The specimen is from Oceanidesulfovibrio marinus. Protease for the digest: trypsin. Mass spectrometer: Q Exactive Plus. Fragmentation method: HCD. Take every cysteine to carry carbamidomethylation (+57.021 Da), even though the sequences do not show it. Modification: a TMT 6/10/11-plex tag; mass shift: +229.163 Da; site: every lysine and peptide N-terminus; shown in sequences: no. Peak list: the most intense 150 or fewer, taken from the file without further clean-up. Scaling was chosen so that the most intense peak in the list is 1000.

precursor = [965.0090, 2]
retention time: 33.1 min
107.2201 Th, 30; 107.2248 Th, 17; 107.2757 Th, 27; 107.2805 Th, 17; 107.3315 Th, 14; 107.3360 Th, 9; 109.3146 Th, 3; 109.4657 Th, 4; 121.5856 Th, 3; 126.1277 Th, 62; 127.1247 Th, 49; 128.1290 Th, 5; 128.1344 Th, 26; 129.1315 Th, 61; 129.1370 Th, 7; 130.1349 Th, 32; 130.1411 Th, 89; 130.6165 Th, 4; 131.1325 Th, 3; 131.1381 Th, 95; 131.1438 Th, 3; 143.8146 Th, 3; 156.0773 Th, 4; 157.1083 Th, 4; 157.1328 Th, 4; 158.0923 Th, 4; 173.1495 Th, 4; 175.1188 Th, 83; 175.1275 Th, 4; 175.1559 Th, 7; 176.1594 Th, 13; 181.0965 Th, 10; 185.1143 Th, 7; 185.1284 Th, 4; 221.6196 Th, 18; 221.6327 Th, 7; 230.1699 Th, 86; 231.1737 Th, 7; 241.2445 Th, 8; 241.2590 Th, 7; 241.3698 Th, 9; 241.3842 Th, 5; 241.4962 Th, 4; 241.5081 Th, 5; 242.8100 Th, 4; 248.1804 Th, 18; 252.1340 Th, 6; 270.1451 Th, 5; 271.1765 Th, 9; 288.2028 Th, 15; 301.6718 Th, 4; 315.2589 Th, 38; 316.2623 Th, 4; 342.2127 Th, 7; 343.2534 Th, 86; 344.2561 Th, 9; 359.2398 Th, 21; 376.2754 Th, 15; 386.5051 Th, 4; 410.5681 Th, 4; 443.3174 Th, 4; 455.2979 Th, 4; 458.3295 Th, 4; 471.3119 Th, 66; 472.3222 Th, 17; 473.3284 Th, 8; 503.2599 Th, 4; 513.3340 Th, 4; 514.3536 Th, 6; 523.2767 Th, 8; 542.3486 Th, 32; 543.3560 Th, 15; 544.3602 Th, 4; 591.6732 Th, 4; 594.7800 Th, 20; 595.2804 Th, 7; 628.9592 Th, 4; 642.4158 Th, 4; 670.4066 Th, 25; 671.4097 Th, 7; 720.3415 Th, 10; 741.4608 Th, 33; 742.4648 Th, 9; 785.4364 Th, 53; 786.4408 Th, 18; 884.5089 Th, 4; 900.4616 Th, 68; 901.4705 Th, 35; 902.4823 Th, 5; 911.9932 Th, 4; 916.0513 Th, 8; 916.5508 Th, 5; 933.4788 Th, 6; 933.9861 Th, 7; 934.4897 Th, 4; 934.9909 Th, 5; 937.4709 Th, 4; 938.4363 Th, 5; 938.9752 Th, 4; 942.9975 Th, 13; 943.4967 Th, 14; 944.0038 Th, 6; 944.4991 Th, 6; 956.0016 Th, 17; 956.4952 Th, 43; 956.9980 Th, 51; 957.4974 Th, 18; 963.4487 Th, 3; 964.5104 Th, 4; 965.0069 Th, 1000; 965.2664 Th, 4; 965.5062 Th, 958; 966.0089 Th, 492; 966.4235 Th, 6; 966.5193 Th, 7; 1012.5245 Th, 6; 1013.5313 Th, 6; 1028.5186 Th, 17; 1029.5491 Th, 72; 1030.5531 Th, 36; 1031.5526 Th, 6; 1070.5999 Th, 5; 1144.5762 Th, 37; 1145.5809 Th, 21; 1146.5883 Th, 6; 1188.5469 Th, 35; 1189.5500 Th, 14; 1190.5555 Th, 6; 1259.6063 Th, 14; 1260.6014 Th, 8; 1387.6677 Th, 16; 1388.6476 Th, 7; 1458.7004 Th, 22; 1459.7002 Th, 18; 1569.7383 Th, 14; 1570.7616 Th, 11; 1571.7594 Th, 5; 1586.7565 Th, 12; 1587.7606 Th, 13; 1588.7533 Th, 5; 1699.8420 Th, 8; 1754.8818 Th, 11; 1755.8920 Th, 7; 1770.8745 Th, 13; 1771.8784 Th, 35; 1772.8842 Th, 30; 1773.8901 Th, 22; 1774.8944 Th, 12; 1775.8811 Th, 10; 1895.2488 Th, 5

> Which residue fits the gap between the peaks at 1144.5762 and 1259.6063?
The spacing comes out at 115.0301. That corresponds to aspartate (D), residue mass 115.0269.

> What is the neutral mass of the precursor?
In daltons, 1928.003, from (m/z − 1.00728) × 2.

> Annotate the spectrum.
m/z 126.1277: reporter ion
m/z 127.1247: reporter ion
m/z 128.1290: reporter ion
m/z 128.1344: reporter ion
m/z 129.1315: reporter ion
m/z 129.1370: reporter ion
m/z 130.1349: reporter ion
m/z 130.1411: reporter ion
m/z 131.1325: reporter ion
m/z 131.1381: reporter ion
m/z 131.1438: reporter ion
m/z 157.1083: y1-H2O
m/z 157.1328: int. AL-CO
m/z 158.0923: y1-NH3
m/z 175.1188: y1
m/z 185.1284: int. AL
m/z 230.1699: tag ion
m/z 231.1737: tag ion M+1
m/z 252.1340: int. PTA-H2O
m/z 270.1451: int. PTA
m/z 271.1765: y2-NH3
m/z 288.2028: y2
m/z 315.2589: a1
m/z 316.2623: a1 M+1
m/z 342.2127: y3-NH3
m/z 343.2534: b1
m/z 344.2561: b1 M+1
m/z 359.2398: y3
m/z 443.3174: a2
m/z 455.2979: y4-NH3
m/z 471.3119: b2
m/z 472.3222: y4
m/z 473.3284: y4 M+1
m/z 514.3536: a3
m/z 542.3486: b3
m/z 543.3560: b3 M+1
m/z 544.3602: b3 M+2
m/z 642.4158: a4
m/z 670.4066: b4
m/z 671.4097: b4 M+1
m/z 741.4608: y7
m/z 742.4648: y7 M+1
m/z 785.4364: b5
m/z 786.4408: b5 M+1
m/z 900.4616: b6
m/z 901.4705: b6 M+1
m/z 956.0016: precursor-H2O++
m/z 956.4952: precursor-NH3++
m/z 956.9980: precursor-NH3++ M+1
m/z 957.4974: precursor-NH3++ M+2
m/z 965.0069: precursor++
m/z 965.5062: precursor++ M+1
m/z 966.0089: precursor++ M+2
m/z 966.5193: precursor++ M+3
m/z 1012.5245: y9-NH3
m/z 1013.5313: y9-NH3 M+1
m/z 1028.5186: b7
m/z 1029.5491: y9
m/z 1030.5531: y9 M+1
m/z 1031.5526: y9 M+2
m/z 1144.5762: y10
m/z 1145.5809: y10 M+1
m/z 1146.5883: y10 M+2
m/z 1188.5469: b8
m/z 1189.5500: b8 M+1
m/z 1190.5555: b8 M+2
m/z 1259.6063: y11
m/z 1260.6014: y11 M+1
m/z 1387.6677: y12
m/z 1458.7004: y13
m/z 1459.7002: y13 M+1
m/z 1569.7383: y14-NH3
m/z 1570.7616: b12
m/z 1571.7594: b12 M+1
m/z 1586.7565: y14
m/z 1587.7606: y14 M+1
m/z 1588.7533: y14 M+2
m/z 1754.8818: b14
m/z 1755.8920: b14 M+1

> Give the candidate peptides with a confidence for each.
#1 LQAQDDQCPTALAIR | high, 99%

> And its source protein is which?
Sensory/regulatory protein RpfC (DQK91_13645, A0A6P1ZF91), residues 504 to 518 (other genes whose proteins hold it: 1).

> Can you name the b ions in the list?
b1, b2, b3, b4, b5, b6, b7, b8, b12 and b14.

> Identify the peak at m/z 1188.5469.
m/z 1188.5469 corresponds to b8, i.e. the first 8 residues (LQAQDDQC), charge 1+.